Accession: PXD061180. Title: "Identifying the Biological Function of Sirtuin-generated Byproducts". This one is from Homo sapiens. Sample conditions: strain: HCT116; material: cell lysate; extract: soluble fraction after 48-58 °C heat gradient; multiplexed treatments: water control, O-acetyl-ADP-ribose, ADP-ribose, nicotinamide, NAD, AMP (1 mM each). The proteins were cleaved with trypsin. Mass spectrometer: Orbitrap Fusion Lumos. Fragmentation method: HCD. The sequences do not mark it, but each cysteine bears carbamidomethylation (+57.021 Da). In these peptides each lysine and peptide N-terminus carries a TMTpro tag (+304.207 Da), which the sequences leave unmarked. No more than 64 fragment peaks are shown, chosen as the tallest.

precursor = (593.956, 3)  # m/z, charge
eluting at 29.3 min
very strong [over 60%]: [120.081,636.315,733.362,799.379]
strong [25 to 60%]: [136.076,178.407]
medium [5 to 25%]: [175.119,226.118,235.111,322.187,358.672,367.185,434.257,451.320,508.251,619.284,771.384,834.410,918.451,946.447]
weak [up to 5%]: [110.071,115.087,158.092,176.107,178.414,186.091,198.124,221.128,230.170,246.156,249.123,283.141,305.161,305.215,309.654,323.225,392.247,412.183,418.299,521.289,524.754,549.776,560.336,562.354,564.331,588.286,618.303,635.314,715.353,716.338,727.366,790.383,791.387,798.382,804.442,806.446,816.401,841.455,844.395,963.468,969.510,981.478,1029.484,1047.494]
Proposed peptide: ESDYFTPQGEFR [firm]
PTMs: only the fixed ones
Formula: C74[13C]7H115N17[15N]2O26
Theoretical neutral mass: 1778.8436 Da
Backbone bonds with an ion: 10 of 11
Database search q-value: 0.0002
From protein: Dolichyl-diphosphooligosaccharide--protein glycosyltransferase subunit STT3B (STT3B, Q8TCJ2)
Residues: 692-703
Species: Homo sapiens
Observed mass: 1778.846 Da
Interpreted peaks:
- y1, 175.119
- y2, 322.187
- y3^2+, 226.118
- y4, 508.251
- y6, 733.362
- y6^2+, 367.185
- y7, 834.410
- y8, 981.478
- b1, 434.257
- b2, 521.289
- b3, 636.315
- b4, 799.379
- b5, 946.447
- b6, 1047.494
- y1-NH3, 158.092
- y2-NH3, 305.161
- y5-NH3, 619.284
- y5-H2O^2+, 309.654
- y6-H2O, 715.353
- y6-NH3, 716.338
- y6-NH3^2+, 358.672
- y7-H2O, 816.401
- y8-H2O, 963.468
- b3-H2O, 618.303
- b6-H2O, 1029.484
- a4, 771.384
- a5, 918.451
- internal FT-CO, 221.128
- internal FT, 249.123
- internal PQG, 283.141
- internal PQGE, 412.183
- imm(F), 120.081
- imm(Y), 136.076
- whole tag, 305.215